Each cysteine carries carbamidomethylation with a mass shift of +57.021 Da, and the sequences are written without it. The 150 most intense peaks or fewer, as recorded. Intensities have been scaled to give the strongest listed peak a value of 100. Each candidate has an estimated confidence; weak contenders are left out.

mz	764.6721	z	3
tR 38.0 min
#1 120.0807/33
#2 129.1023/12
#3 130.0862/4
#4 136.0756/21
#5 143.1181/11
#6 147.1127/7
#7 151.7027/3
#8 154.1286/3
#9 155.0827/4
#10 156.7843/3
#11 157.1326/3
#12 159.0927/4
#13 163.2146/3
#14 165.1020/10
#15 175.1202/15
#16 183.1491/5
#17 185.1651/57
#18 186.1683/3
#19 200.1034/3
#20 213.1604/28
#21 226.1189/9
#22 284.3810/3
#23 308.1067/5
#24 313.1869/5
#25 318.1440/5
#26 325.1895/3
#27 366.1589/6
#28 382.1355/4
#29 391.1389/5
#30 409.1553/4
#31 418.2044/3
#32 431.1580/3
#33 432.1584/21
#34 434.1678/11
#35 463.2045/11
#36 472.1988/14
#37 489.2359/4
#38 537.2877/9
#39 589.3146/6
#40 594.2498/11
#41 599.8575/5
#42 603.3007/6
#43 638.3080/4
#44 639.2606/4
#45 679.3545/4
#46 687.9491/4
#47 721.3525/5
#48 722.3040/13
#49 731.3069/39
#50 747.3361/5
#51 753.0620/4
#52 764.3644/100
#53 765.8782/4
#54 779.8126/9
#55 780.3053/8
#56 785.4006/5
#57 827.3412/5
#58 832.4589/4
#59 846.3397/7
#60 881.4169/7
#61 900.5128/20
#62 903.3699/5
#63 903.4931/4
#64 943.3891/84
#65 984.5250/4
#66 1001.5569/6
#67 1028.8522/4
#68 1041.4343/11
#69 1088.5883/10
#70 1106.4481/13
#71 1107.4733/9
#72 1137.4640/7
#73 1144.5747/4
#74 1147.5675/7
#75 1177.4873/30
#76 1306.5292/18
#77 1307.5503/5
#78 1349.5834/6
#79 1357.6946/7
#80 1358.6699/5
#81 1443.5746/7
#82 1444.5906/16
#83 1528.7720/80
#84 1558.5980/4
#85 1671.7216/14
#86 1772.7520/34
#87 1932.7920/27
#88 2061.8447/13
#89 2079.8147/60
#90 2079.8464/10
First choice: LVFCTIDHEAYPDHMCQR
Match confidence: 99%
Mods: only the fixed ones
Elemental formula: C98H146N28O30S3
Monoisotopic mass: 2290.9922 Da
Precursor error: +1.0 ppm
Share of listed intensity explained: 48%
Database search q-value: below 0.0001
Source protein: Papilin (PAPLN, O95428)
Neutral mass: 2290.994 Da
Fragment assignments:
943.3891	y7
185.1651	a2
731.3069	y5
1772.7520	y14
120.0807	immonium F
1177.4873	y9
213.1604	b2
1932.7920	y15
136.0756	immonium Y
1306.5292	y10
175.1202	y1
472.1988	y7^2
1671.7216	y13
1106.4481	y8
722.3040	y11^2
2061.8447	y16-H2O
463.2045	y3
594.2498	y4
2079.8464	y16
779.8126	y12^2
1443.5746	y11
846.3397	y6
366.1589	y5^2
603.3007	b5-H2O
827.3412	y13-H2O^2
308.1067	int(FC)
1558.5980	y12
382.1355	int(DHE)
409.1553	int(FCT)
186.1683	a2 iso1

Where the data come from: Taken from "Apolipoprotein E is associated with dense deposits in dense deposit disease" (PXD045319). Organism: Homo sapiens. Sample details: material: laser-microdissected glomeruli (FFPE kidney biopsy). Cleavage enzyme: trypsin.